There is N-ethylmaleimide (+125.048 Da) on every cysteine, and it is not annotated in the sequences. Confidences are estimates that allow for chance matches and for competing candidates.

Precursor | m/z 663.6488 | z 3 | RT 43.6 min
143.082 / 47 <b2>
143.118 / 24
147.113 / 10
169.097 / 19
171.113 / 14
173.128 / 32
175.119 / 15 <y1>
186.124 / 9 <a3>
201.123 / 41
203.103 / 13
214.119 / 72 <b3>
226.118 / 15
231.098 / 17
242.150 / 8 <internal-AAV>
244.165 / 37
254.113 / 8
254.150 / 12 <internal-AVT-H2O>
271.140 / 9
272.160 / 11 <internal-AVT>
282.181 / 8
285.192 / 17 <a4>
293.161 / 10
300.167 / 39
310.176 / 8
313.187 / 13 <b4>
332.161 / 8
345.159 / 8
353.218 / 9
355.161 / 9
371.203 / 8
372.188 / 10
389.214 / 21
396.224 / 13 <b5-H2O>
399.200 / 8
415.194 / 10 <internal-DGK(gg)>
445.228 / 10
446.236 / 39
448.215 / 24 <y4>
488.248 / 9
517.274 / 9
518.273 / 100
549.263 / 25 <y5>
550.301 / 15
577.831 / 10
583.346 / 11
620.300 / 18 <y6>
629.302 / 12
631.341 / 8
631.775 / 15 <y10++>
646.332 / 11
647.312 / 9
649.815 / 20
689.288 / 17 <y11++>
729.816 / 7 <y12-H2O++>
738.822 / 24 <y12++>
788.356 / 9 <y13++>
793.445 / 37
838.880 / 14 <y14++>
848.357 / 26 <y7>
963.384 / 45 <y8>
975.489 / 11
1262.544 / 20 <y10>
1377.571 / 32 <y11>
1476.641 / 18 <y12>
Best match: AAAVTVVDGK(gg)DCATGTDR 0.99
Modified residues: a diglycine remnant of ubiquitin on K10 | Formula: C80H133N25O32S | Mass error: -1.2 ppm | Share of listed intensity explained: 43% | Protein: Patterned Expression Site (pes-8, A0A4V0INE6) | Organism: Caenorhabditis elegans | Order taken from the database: G9-K10, G15-D17

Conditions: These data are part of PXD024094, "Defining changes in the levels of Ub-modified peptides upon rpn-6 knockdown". The sample was taken from Caenorhabditis elegans. Experimental condition: material: whole worms; genotype: wild type; time: day 5 of adulthood; extract: diGly (K-ε-GG) peptide enrichment; treatment: vector RNAi (control). Protease: trypsin. Mass spectrometer: Q Exactive HF. Fragmentation method: HCD.